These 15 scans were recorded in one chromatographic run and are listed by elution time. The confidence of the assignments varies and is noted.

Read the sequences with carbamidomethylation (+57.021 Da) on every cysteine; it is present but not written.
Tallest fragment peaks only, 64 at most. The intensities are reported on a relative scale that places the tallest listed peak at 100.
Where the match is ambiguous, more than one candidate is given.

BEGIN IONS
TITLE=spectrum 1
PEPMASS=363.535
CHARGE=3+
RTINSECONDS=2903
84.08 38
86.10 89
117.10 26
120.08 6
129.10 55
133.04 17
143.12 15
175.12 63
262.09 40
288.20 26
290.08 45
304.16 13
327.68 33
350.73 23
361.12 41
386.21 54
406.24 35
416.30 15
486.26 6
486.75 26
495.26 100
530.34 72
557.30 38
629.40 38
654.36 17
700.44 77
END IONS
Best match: VCEAVNKLR - 99%
Modifications: only the fixed ones; Calculated monoisotopic mass: 1087.5808 Da; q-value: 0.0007; From protein: Cysteine desulfurase IscS (iscS, Q88PK8); Protein positions: 373-381
What each peak is:
m/z 495.26: y8^2
m/z 86.10: immonium L/I
m/z 700.44: y6
m/z 530.34: y4
m/z 175.12: y1
m/z 290.08: int(CE)
m/z 361.12: int(CEA)
m/z 262.09: int(CE-CO)
m/z 84.08: immonium K-NH3
m/z 629.40: y5
m/z 406.24: y7-H2O^2
m/z 486.75: y8-NH3^2
m/z 288.20: y2
m/z 350.73: y6^2
m/z 133.04: immonium C(cam)
m/z 416.30: y3
m/z 486.26: y8-H2O^2

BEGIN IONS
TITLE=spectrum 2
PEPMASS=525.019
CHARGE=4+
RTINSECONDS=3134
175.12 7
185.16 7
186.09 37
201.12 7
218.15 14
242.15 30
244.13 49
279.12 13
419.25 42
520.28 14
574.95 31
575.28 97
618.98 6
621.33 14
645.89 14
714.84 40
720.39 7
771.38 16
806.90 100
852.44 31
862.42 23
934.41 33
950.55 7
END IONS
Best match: SGVIQAISSHHQPHERDAK - 90%
Modifications: none; Calculated monoisotopic mass: 2096.0511 Da; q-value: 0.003
What each peak is:
m/z 806.90: y14^2
m/z 244.13: b3
m/z 714.84: y12^2
m/z 852.44: y7
m/z 242.15: int(IQ)
m/z 862.42: y15-NH3^2
m/z 771.38: y13^2
m/z 218.15: y2
m/z 201.12: y2-NH3

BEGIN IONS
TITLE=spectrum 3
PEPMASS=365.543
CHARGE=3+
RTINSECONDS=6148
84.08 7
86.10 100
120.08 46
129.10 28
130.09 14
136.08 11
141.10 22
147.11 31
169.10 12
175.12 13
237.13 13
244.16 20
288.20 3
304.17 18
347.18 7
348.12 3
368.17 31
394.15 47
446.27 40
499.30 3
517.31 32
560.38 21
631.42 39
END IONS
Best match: VHMPLAGTLR - 99%
Modifications: none; Calculated monoisotopic mass: 1093.6066 Da; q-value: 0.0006; From protein: Phosphatidylserine decarboxylase proenzyme (psd, Q88DB9); Protein positions: 146-155
What each peak is:
m/z 86.10: immonium L/I
m/z 446.27: y4
m/z 517.31: y5
m/z 368.17: b3
m/z 175.12: y1
m/z 237.13: b2
m/z 288.20: y2
m/z 499.30: y5-H2O

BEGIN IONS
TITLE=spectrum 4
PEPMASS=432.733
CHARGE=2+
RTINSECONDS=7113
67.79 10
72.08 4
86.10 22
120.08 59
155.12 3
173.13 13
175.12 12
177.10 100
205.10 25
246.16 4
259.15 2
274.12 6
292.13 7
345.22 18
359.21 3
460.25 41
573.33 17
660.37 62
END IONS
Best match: GFSLDVAR - 99%
Modifications: none; Calculated monoisotopic mass: 863.4501 Da; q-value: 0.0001; From protein: Serine--tRNA ligase (serS, Q88FT2); Protein positions: 22-29
What each peak is:
m/z 177.10: a2
m/z 660.37: y6
m/z 120.08: immonium F
m/z 460.25: y4
m/z 205.10: b2
m/z 86.10: immonium L/I
m/z 345.22: y3
m/z 573.33: y5
m/z 175.12: y1
m/z 292.13: b3
m/z 274.12: b3-H2O
m/z 72.08: immonium V
m/z 246.16: y2

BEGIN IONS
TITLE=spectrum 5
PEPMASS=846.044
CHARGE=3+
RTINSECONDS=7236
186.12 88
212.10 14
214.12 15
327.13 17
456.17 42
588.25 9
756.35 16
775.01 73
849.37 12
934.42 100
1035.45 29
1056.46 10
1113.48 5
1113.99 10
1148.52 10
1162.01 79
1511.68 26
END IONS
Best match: NVPNDEPGMAPHEIWSNESQER - 90%
Modifications: none; Calculated monoisotopic mass: 2535.1085 Da; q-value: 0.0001; From protein: Phosphoribosylformylglycinamidine synthase (purL, Q88P16); Protein positions: 527-548
What each peak is:
m/z 934.42: y16^2
m/z 186.12: a2
m/z 1162.01: y20^2
m/z 775.01: y20^3
m/z 456.17: int(PNDE)
m/z 1035.45: y8
m/z 1511.68: y12
m/z 327.13: int(PND)
m/z 756.35: y12^2
m/z 214.12: b2
m/z 212.10: int(PN)
m/z 849.37: y7
m/z 1113.99: y19^2 M+1
m/z 1056.46: y18^2
m/z 1148.52: y9
m/z 1113.48: y19^2

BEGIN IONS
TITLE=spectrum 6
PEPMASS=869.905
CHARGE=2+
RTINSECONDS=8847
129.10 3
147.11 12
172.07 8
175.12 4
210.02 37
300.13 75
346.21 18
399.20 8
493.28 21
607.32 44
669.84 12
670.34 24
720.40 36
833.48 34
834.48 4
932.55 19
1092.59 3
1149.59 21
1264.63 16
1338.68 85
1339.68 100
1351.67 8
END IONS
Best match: DGTNSDGCVIINFAQK - 50% or DGTNSDGCVILNFAQK - 50%
What each peak is (best match):
m/z 607.32: y5
m/z 720.40: y6
m/z 833.48: y7
m/z 1149.59: y10
m/z 493.28: y4
m/z 932.55: y8
m/z 346.21: y3
m/z 1264.63: y11
m/z 147.11: y1
m/z 1351.67: y12
m/z 129.10: y1-H2O
m/z 1092.59: y9

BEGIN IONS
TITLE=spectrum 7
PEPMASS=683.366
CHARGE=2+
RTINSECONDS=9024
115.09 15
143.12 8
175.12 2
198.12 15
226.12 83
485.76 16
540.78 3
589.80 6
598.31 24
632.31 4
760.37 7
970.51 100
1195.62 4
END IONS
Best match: GIPQPLQAEAWR - 90%
Modifications: none; Calculated monoisotopic mass: 1364.7201 Da; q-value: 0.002; From protein: Imelysin-like domain-containing protein (PP_0909, Q88PE1); Protein positions: 236-247
What each peak is:
m/z 970.51: y8
m/z 226.12: int(PQ)
m/z 598.31: y10^2
m/z 485.76: y8^2
m/z 198.12: int(PQ-CO)
m/z 143.12: a2
m/z 760.37: y6
m/z 589.80: y10-NH3^2
m/z 1195.62: y10
m/z 632.31: y5
m/z 540.78: y9-H2O^2
m/z 175.12: y1

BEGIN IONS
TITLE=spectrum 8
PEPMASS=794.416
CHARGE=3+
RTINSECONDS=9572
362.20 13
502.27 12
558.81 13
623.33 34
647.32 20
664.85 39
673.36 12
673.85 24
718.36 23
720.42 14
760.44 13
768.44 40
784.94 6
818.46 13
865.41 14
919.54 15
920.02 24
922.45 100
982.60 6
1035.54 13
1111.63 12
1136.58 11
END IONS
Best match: KAIAQAHPDALETLGFAAGSMGPK - 90%
Modifications: none; Calculated monoisotopic mass: 2380.2209 Da; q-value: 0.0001; From protein: Carbamate kinase (arcC, Q88P54); Protein positions: 241-264
What each peak is:
m/z 922.45: y10
m/z 664.85: b13-H2O^2
m/z 623.33: b12^2
m/z 673.85: b13^2
m/z 718.36: y8
m/z 647.32: y7
m/z 720.42: b7
m/z 865.41: y9
m/z 558.81: b11^2
m/z 1035.54: y11
m/z 502.27: b10^2
m/z 1136.58: y12

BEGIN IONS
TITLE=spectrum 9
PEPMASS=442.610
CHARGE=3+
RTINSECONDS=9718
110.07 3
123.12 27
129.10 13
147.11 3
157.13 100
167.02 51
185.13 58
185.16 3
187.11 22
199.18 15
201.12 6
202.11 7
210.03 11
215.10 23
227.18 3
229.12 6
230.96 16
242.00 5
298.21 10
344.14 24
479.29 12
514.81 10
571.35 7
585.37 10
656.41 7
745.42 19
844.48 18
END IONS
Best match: ALLALVDQLKNK - 99%
Modifications: none; Calculated monoisotopic mass: 1324.8078 Da; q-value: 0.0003; From protein: Alanine--tRNA ligase (alaS, Q88EI8); Protein positions: 784-795
What each peak is:
m/z 157.13: a2
m/z 185.13: b2
m/z 215.10: int(VD)
m/z 187.11: int(VD-CO)
m/z 745.42: y6
m/z 844.48: y7
m/z 199.18: int(LL-CO)
m/z 129.10: y1-H2O
m/z 479.29: y8^2
m/z 298.21: b3
m/z 514.81: y9^2
m/z 571.35: y10^2
m/z 147.11: y1
m/z 227.18: int(LL)

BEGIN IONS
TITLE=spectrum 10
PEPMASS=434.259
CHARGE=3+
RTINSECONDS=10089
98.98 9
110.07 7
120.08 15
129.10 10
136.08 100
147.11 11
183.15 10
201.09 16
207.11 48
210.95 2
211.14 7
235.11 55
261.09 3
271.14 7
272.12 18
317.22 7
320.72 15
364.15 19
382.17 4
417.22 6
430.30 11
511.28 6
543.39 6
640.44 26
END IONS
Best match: NGVVAGYPLIGLK - 50% or NGVVAGYPLLGLK - 50%
What each peak is (best match):
m/z 136.08: immonium Y
m/z 640.44: y6
m/z 320.72: y6^2
m/z 430.30: y4
m/z 147.11: y1
m/z 183.15: int(PL-CO)
m/z 129.10: y1-H2O
m/z 211.14: int(PL)
m/z 271.14: b3
m/z 317.22: y3
m/z 543.39: y5

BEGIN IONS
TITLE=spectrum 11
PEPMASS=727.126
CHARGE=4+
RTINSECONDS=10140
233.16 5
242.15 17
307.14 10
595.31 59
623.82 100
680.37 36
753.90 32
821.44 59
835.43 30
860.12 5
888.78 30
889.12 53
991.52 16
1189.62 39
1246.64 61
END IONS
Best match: AGLSDPNRPSGSFLFLGPTGVGKTELCK - 90%
Modifications: only the fixed ones; Calculated monoisotopic mass: 2904.4804 Da; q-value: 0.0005; From protein: Chaperone protein ClpB (clpB, Q88Q71); Protein positions: 589-616
What each peak is:
m/z 623.82: y12^2
m/z 1246.64: y12
m/z 595.31: y11^2
m/z 821.44: y23^3
m/z 889.12: y25^3 M+1
m/z 1189.62: y11
m/z 680.37: y13^2
m/z 753.90: y14^2
m/z 835.43: y7
m/z 888.78: y25^3
m/z 242.15: b3
m/z 991.52: y9
m/z 307.14: y2

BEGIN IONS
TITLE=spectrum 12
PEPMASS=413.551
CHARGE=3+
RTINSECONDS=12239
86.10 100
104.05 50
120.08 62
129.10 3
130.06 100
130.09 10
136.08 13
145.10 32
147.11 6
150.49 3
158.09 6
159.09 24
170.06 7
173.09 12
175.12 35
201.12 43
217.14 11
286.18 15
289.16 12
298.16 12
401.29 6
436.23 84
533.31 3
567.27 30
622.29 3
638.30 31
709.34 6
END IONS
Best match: TALMLAAMFNR - 99%
Modifications: none; Calculated monoisotopic mass: 1237.6311 Da; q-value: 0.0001; From protein: Uncharacterized protein (PP_1834, Q88LU3); Protein positions: 119-129
What each peak is:
m/z 86.10: immonium L/I
m/z 436.23: y3
m/z 120.08: immonium F
m/z 104.05: immonium M
m/z 175.12: y1
m/z 145.10: a2
m/z 638.30: y5
m/z 567.27: y4
m/z 286.18: b3
m/z 289.16: y2
m/z 173.09: b2
m/z 709.34: y6
m/z 158.09: y1-NH3

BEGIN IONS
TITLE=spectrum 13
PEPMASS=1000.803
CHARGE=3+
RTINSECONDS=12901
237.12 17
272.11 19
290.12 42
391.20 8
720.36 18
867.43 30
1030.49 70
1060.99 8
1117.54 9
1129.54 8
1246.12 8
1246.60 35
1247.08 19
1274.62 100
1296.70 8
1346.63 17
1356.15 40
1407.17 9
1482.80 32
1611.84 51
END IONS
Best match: GMTYGGSLIRPEATGYGCVYFAEEMLK - 90%
Modifications: only the fixed ones; Calculated monoisotopic mass: 2999.3867 Da; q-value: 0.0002; From protein: Glutamate dehydrogenase (gdhA, Q88Q23); Protein positions: 199-225
What each peak is:
m/z 1274.62: y23^2
m/z 1030.49: y8
m/z 290.12: b3
m/z 1356.15: y24^2
m/z 867.43: y7
m/z 272.11: b3-H2O
m/z 720.36: y6
m/z 1346.63: y11
m/z 1117.54: y19^2
m/z 1246.12: y22^2
m/z 1060.99: y18^2
m/z 1129.54: y9

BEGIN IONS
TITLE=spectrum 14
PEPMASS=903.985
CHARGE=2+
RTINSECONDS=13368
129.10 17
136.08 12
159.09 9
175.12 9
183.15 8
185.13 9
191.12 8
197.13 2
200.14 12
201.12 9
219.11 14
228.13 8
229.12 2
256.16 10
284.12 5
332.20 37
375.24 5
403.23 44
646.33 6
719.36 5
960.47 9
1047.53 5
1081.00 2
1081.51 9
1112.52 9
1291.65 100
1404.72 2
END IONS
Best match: AFIALPFSQLSQDELK - 90%
Modifications: none; Calculated monoisotopic mass: 1805.9564 Da; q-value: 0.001; From protein: Arsenate reductase (PP_1928, Q88LK3); Protein positions: 138-153
What each peak is:
m/z 1291.65: y11
m/z 403.23: b4
m/z 332.20: b3
m/z 129.10: y1-H2O
m/z 219.11: b2
m/z 185.13: int(IA)
m/z 201.12: int(LS)
m/z 191.12: a2
m/z 646.33: y11^2
m/z 1047.53: y9
m/z 375.24: a4
m/z 719.36: y6
m/z 1404.72: y12

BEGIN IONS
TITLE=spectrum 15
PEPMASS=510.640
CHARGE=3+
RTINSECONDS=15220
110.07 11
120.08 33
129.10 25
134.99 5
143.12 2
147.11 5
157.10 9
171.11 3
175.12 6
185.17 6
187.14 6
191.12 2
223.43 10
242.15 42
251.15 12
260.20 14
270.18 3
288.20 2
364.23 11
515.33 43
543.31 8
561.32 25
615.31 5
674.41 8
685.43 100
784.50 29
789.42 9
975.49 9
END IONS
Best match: LGTFDVLVGINLLR - 90%
Modifications: none; Calculated monoisotopic mass: 1528.8977 Da; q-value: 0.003; From protein: UvrABC system protein B (uvrB, Q88LF9); Protein positions: 492-505
What each peak is:
m/z 685.43: y6
m/z 515.33: y4
m/z 120.08: immonium F
m/z 784.50: y7
m/z 129.10: int(VG-CO)
m/z 157.10: int(VG)
m/z 175.12: y1
m/z 615.31: b6-H2O
m/z 171.11: b2
m/z 270.18: int(LVG)
m/z 288.20: y2
m/z 143.12: a2

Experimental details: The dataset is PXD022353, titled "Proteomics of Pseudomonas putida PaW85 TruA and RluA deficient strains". This one is from Pseudomonas putida KT2440. The sample: strain: PaW85 (KT2440 isogenic); material: whole cells; genotype: truA deletion; medium: M9 glucose + casamino acids; time: mid-log phase. Protein digestion was performed with trypsin. Note that the instrument was LTQ Orbitrap XL.